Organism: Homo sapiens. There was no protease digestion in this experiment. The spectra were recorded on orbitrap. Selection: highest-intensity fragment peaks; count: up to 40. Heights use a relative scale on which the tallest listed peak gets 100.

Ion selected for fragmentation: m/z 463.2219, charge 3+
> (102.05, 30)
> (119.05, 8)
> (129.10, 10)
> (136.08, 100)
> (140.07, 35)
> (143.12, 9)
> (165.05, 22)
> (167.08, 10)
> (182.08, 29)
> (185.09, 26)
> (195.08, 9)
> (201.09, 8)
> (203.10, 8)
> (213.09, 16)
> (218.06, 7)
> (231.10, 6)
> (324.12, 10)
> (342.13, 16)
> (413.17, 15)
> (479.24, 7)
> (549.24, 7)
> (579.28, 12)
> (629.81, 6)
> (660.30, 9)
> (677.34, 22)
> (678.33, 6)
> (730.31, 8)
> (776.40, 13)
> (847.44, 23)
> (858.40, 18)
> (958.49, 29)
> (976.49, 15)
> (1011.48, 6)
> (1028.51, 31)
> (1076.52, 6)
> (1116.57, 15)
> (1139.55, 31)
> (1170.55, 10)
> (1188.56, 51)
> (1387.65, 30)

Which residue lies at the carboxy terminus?
Tyrosine, symbol Y.

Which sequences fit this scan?
1) ETEAVKRYNDY [firm]

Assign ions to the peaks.
imm. Y = 136.08; b10-H2O = 1188.56; y9-H2O = 1139.55; y8 = 1028.51; p = 1387.65; y1 = 182.08; y6 = 858.40; b3-H2O = 342.13; b2-H2O = 213.09; b4-H2O = 413.17; y9²⁺ = 579.28; y5 = 730.31; int(EA) = 201.09; a2 = 203.10; int(RYND) = 549.24; y7²⁺ = 479.24; y10²⁺ = 629.81; b2 = 231.10; y8-NH3 = 1011.48

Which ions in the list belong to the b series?
b2.

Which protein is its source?
Serrate RNA effector molecule homolog (SRRT, Q9BXP5), residues 165 to 175.

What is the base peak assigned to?
m/z 136.08 is labelled imm. Y, which refers to the immonium ion of tyrosine.